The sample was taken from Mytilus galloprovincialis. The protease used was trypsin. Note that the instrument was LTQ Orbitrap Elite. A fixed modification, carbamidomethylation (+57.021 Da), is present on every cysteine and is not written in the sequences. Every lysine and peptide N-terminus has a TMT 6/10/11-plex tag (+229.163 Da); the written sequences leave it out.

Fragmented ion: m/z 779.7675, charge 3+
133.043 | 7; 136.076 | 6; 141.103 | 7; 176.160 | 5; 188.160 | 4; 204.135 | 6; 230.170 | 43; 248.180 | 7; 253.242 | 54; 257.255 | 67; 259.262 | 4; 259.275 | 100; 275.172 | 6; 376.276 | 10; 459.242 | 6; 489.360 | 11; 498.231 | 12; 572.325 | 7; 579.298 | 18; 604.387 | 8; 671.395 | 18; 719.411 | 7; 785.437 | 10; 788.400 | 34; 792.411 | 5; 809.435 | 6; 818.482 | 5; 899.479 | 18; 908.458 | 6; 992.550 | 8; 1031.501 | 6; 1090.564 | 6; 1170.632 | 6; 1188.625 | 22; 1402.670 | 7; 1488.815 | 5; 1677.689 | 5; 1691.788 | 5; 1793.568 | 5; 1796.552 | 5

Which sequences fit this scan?
SFDVNKPGSEVDDLK (confidence 0.99)

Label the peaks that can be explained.
230.17 → whole tag
1188.63 → y9
579.30 → b3
489.36 → y2
376.28 → y1
604.39 → y3
719.41 → y4
818.48 → y5
792.41 → b5